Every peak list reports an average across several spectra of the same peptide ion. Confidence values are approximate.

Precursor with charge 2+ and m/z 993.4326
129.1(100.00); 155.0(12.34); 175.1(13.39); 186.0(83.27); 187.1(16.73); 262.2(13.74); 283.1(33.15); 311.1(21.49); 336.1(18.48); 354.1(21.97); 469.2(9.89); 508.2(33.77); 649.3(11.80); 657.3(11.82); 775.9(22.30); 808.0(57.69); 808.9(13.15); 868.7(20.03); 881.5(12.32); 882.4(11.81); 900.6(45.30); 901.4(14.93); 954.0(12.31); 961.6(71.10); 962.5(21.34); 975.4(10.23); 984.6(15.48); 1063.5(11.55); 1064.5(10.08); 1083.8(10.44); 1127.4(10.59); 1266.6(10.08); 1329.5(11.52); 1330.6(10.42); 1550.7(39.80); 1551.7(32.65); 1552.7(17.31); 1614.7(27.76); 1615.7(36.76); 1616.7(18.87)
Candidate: ADGKPGMSDEEVM[+15.9949]DFVSR (0.90)
Chemical formula: C81H128N22O32S2; Calculated mass: 1984.8506 Da; Intensity explained: 29%; Bond coverage: 7 of 17; Residues the ladder does not order: A1-D2, G3-K4, G6-M7, S8-D9, E10-V16
Ions assigned: y1 175.1; y2 262.2; y9 1127.4; y11 1329.5; y14 1614.7; y14^2+ 808.0; y16^2+ 900.6; b5 469.2; b7 657.3; b4-H2O 354.1; y4 or b6-H2O 508.2; prec-H2O^2+ 984.6; y11 13C 1330.6

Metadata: Sampled organism(s): Zea mays. Ions fragmented via HCD. Fragment tolerance: 0.5 m/z.